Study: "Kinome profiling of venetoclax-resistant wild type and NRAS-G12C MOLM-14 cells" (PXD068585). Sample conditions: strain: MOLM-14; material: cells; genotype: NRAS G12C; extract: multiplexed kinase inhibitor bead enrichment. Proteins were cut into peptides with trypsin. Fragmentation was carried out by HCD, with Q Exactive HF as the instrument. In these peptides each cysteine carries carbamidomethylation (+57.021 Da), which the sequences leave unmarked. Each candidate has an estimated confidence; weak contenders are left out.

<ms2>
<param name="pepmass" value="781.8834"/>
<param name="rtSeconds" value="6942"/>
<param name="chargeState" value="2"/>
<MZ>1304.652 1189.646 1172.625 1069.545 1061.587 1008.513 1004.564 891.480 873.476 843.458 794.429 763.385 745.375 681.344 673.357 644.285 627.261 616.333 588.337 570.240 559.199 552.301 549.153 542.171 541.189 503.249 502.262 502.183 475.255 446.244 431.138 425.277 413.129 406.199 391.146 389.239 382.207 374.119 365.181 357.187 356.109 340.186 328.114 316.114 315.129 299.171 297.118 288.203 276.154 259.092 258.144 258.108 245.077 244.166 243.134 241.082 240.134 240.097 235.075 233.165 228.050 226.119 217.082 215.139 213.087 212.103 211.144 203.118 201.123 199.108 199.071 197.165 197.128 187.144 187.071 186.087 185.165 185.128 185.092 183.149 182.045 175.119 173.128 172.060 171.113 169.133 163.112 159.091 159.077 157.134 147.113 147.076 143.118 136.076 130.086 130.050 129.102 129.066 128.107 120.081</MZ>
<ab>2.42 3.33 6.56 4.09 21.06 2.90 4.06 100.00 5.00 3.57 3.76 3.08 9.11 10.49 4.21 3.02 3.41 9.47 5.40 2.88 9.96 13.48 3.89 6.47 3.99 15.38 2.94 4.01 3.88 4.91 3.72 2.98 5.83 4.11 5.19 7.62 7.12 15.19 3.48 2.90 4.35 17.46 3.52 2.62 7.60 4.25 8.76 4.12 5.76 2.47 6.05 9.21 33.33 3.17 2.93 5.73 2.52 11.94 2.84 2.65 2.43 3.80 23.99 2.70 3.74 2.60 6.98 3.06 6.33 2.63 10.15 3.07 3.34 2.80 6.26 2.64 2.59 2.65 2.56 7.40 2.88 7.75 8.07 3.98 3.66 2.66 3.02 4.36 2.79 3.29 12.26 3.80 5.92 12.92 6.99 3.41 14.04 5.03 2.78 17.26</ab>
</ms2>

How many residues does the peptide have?
The peptide is 13 residues long.

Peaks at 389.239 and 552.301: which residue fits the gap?
It works out to 163.062, which fits tyrosine (Y) (residue mass 163.063).

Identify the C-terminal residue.
It is lysine (K).

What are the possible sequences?
- N(deam)EEQGIPLEYLEK, firm

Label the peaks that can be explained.
y1-18 129.102; y1-17 130.086; Y immonium 136.076; int. GI-28 143.118; y1 147.113; int. GI 171.113; int. IP-28 183.149; int. QG 186.087; int. IP 211.144; int. LE-28 215.139; a2 217.082; b2-17 228.050; int. EQ-18 240.097; int. EE-18 241.082; int. LE 243.134; b2 245.077; int. EQ 258.108; y2-18 258.144; int. EE 259.092; y2 276.154; int. EQG-18 297.118; int. QGI 299.171; int. EQG 315.129; int. PLE 340.186; b3-18 356.109; b3 374.119; y3 389.239; int. LEY 406.199; y7^2+ 446.244; int. PLEY 503.249; b5-18 541.189; b5-17 542.171; y4 552.301; b5 559.199; int. PLEYL 616.333; y5 681.344; int. PLEYLE 745.375; y6 794.429; y7-18 873.476; y7 891.480; y8 1004.564; y9 1061.587; y10-17 1172.625; y10 1189.646

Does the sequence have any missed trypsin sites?
No.

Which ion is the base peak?
The m/z 891.480 peak is y7, meaning the last 7 residues (PLEYLEK), charge 1+.